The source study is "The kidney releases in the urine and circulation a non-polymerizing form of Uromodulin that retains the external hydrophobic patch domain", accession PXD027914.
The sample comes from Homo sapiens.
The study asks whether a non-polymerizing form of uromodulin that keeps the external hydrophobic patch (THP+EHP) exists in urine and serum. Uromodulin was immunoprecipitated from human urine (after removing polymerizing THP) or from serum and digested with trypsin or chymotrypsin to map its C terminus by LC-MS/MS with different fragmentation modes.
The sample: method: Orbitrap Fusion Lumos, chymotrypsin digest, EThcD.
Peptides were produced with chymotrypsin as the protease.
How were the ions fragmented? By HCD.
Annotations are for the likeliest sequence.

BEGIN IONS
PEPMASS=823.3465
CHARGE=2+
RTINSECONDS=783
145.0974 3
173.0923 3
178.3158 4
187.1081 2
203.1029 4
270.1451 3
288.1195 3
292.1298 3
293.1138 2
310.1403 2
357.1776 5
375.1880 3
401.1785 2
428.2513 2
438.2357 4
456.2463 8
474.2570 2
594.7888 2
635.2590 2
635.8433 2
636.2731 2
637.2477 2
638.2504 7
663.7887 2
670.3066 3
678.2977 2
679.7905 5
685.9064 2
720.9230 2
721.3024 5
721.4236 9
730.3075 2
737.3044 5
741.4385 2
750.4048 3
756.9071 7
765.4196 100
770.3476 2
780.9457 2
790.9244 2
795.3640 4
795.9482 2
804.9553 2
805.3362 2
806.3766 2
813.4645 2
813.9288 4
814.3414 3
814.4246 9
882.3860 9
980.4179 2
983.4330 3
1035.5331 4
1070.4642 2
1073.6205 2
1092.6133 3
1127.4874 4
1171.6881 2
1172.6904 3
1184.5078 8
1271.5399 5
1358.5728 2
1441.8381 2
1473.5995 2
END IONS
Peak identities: 670.31 is y5+; 882.39 is y7+ +PD; 983.43 is y8+ +T; 1070.46 is y9+ +S; 1127.49 is y10+ +G; 1184.51 is y11+ +G; 1271.54 is y12+ +S; 636.27 is y12++; 1358.57 is y13+ +S; 679.79 is y13++; 1473.60 is y14+ +D; 737.30 is y14++; 173.09 is b2+ +TA; 288.12 is b3+ +D; 663.79 is b14++; 721.30 is b15++ +D; 145.10 is a2+; 814.34 is prec-H2O++; 678.30 is internal PDRGHD
Matches:
  TADSSGGSTPDRGHDW: 0.99
Mods: none
Chemical formula: C66H96N22O28
Theoretical neutral mass: 1644.6764 Da
Precursor mass error: +1.2 ppm
Explained intensity: 23%
Backbone bonds with an ion: 11 of 15
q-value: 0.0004
Protein: Sushi domain-containing protein 2 (SUSD2, Q9UGT4)
Taxon: Homo sapiens
Neutral mass: 1644.678 Da
Order not fixed by the main ion series: T1-A2, P10-D11, R12-H14